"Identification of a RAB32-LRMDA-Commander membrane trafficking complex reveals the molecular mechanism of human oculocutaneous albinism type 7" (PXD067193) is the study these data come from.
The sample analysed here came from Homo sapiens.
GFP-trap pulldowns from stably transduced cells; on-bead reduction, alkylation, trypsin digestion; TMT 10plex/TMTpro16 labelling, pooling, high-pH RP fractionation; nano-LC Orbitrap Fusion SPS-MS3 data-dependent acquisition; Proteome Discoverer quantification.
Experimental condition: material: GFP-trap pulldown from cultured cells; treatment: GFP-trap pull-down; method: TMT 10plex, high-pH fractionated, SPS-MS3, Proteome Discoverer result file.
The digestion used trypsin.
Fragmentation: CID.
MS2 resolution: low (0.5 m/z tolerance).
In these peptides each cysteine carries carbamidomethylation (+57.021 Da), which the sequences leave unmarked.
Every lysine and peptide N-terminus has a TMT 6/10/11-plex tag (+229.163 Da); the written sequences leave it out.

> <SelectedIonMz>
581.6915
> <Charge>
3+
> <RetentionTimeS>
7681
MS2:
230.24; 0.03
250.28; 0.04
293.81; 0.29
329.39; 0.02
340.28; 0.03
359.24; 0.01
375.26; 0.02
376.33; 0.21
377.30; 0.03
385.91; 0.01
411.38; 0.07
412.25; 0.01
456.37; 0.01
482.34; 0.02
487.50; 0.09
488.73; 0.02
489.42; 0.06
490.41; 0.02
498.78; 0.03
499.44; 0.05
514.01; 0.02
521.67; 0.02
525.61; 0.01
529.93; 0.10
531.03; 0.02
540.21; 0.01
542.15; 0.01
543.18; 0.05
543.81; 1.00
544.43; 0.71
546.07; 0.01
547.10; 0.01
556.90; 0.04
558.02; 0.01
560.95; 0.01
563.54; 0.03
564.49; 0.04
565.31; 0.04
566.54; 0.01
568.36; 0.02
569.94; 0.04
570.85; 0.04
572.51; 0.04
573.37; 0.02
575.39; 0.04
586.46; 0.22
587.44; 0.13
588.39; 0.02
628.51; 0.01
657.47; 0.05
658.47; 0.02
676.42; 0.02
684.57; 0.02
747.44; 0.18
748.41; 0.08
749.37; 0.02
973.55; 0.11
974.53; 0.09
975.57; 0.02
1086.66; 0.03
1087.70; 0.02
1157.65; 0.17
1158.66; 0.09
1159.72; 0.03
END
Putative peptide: REAALEAAVLNK
Confidence in the match: 0.75
Other possibilities: none close
Fragment annotation: 293.81 (b3 2+) | 329.39 (b4 2+) | 376.33 (y1) | 377.30 (y1 M+1) | 487.50 (y7 2+ or a2) | 543.81 (y8 2+) | 568.36 (b3-H2O) | 586.46 (b3 or y3-NH3) | 657.47 (b4) | 658.47 (b4 M+1) | 973.55 (y7) | 1086.66 (y8) | 1087.70 (y8 M+1) | 1157.65 (y9) | 1158.66 (y9 M+1)